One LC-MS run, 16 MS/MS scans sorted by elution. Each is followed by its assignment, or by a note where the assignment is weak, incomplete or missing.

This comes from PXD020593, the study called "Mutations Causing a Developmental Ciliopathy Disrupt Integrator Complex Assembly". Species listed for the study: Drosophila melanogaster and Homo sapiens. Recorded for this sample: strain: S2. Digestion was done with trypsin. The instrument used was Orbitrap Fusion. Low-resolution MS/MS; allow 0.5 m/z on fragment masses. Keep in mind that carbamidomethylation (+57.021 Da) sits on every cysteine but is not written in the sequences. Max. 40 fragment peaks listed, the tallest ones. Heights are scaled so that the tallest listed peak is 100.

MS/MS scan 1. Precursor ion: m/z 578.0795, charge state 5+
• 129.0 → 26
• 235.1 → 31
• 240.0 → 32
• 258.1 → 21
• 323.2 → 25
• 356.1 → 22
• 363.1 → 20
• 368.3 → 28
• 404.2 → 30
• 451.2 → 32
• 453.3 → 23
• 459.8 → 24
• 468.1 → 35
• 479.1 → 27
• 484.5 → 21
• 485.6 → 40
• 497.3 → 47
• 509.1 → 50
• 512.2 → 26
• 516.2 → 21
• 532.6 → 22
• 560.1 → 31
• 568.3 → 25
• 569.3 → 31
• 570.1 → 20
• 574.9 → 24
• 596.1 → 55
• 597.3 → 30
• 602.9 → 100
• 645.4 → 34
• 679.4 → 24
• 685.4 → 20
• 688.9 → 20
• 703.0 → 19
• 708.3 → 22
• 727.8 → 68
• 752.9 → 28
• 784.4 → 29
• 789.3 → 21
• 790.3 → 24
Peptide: VGSHSQPNQQQQLPHQQSSSGHPHQK
Assignment confidence: fairly confident, 90%
Modified residues: none; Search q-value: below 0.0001; Taxon: Drosophila melanogaster; Neutral mass: 2885.361 Da
Ions assigned: a2 or y1-18 at 129.0, y2-17 at 258.1, b4-18 at 363.1, b8^2 at 404.2, b5 at 468.1, y13^3 at 485.6, y4 at 509.1, b6 at 596.1, y12^2 at 679.4, y13^2 at 727.8, y14^2 at 784.4, b8-18 at 789.3, y7 at 790.3

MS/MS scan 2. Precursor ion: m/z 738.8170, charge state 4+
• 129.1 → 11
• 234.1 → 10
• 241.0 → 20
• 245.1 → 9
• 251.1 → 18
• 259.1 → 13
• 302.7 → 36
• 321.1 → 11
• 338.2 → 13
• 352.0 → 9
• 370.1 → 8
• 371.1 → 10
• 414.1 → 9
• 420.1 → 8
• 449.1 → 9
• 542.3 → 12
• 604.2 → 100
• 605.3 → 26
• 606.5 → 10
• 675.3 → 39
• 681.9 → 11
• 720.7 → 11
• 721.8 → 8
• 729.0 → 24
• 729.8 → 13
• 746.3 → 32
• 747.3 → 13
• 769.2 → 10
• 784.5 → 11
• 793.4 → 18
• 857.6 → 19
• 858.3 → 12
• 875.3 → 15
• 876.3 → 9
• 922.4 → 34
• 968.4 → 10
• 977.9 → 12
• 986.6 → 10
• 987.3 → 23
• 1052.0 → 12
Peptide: unknown
Neutral mass: 2951.239 Da

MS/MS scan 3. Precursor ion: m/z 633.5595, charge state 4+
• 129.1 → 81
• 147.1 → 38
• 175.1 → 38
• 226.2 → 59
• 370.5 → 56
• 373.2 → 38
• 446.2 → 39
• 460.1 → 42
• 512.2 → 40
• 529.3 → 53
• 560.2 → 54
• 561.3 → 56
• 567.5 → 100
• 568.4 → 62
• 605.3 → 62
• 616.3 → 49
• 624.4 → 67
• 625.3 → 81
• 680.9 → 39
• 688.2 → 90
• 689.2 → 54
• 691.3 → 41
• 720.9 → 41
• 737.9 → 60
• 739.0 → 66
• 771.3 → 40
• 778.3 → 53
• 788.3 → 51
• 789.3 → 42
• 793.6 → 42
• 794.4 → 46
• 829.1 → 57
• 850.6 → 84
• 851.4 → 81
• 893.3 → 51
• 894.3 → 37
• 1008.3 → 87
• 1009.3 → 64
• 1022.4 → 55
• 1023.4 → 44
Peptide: none found
Neutral mass: 2530.209 Da

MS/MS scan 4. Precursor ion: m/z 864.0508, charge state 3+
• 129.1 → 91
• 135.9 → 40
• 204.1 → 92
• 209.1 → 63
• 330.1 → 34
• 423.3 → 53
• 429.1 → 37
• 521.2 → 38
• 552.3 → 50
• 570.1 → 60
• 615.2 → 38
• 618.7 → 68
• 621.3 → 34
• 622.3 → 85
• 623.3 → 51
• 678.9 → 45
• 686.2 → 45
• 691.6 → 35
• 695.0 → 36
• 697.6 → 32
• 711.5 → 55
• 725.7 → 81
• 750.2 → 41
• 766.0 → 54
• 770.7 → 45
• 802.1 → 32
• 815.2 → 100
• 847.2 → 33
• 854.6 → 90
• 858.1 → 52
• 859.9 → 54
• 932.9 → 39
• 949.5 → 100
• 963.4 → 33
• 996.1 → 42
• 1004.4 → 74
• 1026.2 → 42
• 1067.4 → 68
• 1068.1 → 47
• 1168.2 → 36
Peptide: unidentified
Neutral mass: 2589.131 Da

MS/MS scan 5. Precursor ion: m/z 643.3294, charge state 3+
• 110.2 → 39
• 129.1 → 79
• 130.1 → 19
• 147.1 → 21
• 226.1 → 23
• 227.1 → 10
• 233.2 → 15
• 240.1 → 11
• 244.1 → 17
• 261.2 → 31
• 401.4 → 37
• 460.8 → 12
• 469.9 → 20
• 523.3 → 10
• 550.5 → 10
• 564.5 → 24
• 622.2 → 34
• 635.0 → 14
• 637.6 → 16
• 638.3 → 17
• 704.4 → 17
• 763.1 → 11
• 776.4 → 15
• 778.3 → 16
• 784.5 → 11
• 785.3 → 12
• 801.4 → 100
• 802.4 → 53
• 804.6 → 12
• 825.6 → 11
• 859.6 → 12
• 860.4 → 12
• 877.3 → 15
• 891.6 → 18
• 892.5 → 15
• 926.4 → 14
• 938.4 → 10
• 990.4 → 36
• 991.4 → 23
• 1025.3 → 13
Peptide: KQM[+15.9949]VCDVLHPGLSSVNK
Assignment confidence: confident, 99%
Modified residues: oxidation on M3; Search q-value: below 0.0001; Taxon: Drosophila melanogaster; Neutral mass: 1926.966 Da
Ions assigned: imm(H) at 110.2, b2^2 or y1-18 at 129.1, y1 at 147.1, b2-17 at 240.1, y2-17 at 244.1, y2 at 261.2, y8^2 at 401.4, y9-18^2 at 460.8, y9^2 at 469.9, b9^2 at 564.5, parent-18^3 at 637.6, y7 at 704.4, y14^2 at 763.1, b6 at 778.3, b14^2 at 785.3, y8 at 801.4, y8 iso1 at 802.4, b15-18^2 at 825.6, b7-17 at 860.4, b7 at 877.3, b16^2 or y16-18^2 at 891.6, y9 at 938.4, b8 at 990.4, b8 iso1 at 991.4

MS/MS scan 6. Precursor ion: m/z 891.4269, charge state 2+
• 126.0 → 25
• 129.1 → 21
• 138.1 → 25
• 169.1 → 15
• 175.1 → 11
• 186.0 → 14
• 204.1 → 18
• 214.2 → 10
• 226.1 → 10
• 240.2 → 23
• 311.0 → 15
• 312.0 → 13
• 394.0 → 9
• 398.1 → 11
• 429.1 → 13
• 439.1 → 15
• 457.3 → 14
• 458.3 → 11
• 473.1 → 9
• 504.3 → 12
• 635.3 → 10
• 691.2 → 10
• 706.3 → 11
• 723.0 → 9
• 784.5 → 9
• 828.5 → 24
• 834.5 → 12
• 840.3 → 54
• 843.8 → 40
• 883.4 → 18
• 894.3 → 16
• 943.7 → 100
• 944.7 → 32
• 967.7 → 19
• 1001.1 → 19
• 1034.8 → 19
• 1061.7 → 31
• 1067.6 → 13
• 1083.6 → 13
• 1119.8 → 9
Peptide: KMNVSNDVNFEELSR
Assignment confidence: leaning, 75%
Neutral mass: 1780.839 Da
Ions assigned: y1 at 175.1, b4 at 473.1, y4 at 504.3, y7 at 894.3

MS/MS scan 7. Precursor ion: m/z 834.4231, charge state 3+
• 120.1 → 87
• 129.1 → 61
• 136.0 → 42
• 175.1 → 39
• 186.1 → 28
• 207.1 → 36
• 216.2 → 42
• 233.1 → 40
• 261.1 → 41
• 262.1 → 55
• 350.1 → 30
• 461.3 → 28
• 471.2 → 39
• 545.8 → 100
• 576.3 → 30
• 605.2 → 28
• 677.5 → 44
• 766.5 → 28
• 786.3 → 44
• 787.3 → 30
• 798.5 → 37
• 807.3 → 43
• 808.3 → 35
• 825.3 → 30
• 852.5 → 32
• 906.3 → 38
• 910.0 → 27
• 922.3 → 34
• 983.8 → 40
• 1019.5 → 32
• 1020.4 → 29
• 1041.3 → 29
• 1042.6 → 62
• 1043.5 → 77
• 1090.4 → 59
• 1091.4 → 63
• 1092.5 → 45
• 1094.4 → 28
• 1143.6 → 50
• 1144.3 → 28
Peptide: unknown
Neutral mass: 2500.247 Da

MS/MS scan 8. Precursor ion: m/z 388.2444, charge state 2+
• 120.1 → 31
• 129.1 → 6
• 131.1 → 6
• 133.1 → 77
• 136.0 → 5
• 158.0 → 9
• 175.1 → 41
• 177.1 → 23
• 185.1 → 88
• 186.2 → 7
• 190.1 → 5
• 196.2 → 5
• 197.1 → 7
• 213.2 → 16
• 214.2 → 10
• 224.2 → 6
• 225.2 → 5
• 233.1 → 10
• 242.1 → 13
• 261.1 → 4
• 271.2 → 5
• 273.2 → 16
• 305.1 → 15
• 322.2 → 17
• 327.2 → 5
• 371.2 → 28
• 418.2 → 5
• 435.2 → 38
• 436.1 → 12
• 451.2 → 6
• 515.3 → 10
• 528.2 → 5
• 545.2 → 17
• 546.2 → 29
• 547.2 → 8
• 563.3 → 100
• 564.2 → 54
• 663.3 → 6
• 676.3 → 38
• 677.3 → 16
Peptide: not identified
Neutral mass: 774.474 Da

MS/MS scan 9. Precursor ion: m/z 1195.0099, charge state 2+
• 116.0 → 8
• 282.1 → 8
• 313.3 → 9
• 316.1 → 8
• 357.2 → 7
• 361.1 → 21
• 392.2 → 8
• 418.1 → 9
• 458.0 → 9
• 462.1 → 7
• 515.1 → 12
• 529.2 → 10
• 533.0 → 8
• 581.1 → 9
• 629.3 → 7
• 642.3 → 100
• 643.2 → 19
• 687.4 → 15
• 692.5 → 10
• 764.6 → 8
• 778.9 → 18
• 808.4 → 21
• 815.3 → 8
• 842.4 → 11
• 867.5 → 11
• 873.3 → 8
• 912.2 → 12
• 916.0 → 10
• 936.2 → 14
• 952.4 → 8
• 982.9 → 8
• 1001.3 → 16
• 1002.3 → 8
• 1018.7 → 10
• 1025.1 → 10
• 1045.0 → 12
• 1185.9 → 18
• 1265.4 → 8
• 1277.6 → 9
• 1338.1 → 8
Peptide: unidentified
Neutral mass: 2388.005 Da

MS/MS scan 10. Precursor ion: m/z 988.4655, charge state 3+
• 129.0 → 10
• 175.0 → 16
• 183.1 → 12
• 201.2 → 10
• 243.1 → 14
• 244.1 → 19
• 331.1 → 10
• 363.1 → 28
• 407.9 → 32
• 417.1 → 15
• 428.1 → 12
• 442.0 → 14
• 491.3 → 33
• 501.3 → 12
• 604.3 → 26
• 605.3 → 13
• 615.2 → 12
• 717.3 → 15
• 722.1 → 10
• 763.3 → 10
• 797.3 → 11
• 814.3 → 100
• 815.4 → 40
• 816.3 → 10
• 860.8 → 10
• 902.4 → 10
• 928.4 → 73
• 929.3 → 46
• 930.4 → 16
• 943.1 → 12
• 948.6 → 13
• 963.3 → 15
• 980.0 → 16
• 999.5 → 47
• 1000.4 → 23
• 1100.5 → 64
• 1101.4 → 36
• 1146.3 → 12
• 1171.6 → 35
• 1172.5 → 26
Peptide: SSNQDTSDQSLEGSGEGLATANPLLQSTR
Assignment confidence: fairly confident, 90%
Modified residues: none; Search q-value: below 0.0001; Taxon: Drosophila melanogaster; Neutral mass: 2962.375 Da
Ions assigned: y1 or b2 at 175.0, y3 at 363.1, y7^2 at 407.9, b4 at 417.1, y4 at 491.3, y5 at 604.3, y5 iso1 at 605.3, b6-18 at 615.2, y6 at 717.3, y7-17 at 797.3, y7 at 814.3, y7 iso1 at 815.4, y8 at 928.4, y8 iso1 at 929.3, y19-18^2 at 948.6, b9 at 963.3, y9 at 999.5, y9 iso1 at 1000.4, y10 at 1100.5, y10 iso1 at 1101.4, b11-17 at 1146.3, y11 at 1171.6, y11 iso1 at 1172.5

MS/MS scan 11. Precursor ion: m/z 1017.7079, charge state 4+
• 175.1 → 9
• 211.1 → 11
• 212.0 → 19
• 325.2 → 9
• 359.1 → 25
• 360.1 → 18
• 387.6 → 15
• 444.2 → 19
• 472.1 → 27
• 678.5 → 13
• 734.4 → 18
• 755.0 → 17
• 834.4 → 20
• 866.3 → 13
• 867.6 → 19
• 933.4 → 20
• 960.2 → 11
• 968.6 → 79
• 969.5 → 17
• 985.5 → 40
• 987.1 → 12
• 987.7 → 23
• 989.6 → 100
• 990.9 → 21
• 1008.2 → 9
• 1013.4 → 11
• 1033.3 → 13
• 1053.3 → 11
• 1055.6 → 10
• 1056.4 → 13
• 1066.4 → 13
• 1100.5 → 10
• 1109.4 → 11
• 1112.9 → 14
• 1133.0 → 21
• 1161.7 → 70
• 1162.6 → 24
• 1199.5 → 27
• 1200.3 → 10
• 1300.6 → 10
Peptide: no reliable match
Neutral mass: 4066.802 Da

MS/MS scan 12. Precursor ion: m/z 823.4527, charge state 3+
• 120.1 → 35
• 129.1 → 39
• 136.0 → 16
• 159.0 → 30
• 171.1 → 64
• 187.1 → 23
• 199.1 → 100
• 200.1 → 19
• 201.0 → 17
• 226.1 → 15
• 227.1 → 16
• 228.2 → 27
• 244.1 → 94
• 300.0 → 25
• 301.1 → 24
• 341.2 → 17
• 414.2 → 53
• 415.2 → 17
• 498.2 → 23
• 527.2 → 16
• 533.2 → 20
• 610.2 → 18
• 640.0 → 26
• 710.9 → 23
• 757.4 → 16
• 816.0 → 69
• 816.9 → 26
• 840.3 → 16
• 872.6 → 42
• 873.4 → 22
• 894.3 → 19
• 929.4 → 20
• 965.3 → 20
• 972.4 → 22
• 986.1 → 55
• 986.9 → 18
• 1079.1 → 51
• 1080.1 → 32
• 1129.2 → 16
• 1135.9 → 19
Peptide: no confident match
Neutral mass: 2467.336 Da

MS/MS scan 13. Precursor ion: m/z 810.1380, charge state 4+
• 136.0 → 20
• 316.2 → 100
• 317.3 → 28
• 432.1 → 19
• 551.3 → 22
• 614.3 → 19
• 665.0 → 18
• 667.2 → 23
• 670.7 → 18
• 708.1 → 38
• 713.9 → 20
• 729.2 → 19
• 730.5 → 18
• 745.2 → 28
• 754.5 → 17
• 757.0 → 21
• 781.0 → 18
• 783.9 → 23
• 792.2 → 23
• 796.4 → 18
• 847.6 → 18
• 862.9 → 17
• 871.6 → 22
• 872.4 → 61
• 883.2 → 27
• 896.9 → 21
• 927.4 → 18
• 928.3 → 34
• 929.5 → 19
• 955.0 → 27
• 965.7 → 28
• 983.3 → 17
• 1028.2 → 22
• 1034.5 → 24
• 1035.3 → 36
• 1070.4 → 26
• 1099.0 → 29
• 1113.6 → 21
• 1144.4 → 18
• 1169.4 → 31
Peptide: not identified
Neutral mass: 3236.523 Da

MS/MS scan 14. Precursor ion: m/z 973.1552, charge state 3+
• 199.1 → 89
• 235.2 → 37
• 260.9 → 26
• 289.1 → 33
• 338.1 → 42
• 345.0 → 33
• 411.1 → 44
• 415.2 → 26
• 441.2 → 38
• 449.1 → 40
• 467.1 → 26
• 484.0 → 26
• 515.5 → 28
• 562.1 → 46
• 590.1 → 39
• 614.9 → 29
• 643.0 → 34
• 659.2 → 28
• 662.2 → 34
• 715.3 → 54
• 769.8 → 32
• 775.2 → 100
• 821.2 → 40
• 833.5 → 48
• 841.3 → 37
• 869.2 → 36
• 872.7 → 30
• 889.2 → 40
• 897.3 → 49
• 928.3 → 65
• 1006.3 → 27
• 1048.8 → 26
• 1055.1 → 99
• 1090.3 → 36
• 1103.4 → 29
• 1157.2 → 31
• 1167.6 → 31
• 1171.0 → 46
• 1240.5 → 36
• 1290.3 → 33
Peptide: none found
Neutral mass: 2916.444 Da

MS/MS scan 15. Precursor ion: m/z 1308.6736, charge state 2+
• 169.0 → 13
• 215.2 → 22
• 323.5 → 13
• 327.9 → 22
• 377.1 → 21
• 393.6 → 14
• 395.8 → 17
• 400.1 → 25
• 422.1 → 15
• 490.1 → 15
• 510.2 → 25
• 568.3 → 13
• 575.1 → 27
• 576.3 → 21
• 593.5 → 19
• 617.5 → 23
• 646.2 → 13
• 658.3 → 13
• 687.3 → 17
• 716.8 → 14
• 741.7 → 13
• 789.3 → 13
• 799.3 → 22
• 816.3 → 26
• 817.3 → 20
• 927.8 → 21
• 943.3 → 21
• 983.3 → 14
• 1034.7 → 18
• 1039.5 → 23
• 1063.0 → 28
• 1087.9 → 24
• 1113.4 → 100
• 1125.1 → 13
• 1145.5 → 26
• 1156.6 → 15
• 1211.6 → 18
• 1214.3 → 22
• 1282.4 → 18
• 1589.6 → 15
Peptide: ALGPGIYSSPGSYDPRAVAVKEEPR
Assignment confidence: tentative, 50%
Neutral mass: 2615.333 Da
Ions assigned: y5 at 658.3, b10 at 943.3

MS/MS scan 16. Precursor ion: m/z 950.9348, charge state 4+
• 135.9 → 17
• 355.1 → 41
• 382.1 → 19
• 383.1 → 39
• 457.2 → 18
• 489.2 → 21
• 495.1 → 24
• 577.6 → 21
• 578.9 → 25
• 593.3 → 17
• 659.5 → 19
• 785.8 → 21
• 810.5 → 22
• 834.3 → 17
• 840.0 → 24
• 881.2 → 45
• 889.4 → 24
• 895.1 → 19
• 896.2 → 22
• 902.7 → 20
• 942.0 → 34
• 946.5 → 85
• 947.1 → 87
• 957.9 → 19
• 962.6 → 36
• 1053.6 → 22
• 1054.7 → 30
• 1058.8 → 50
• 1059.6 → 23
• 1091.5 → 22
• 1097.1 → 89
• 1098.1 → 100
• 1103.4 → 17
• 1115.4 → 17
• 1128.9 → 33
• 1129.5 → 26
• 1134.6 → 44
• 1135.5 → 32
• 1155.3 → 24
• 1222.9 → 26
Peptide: none found
Neutral mass: 3799.710 Da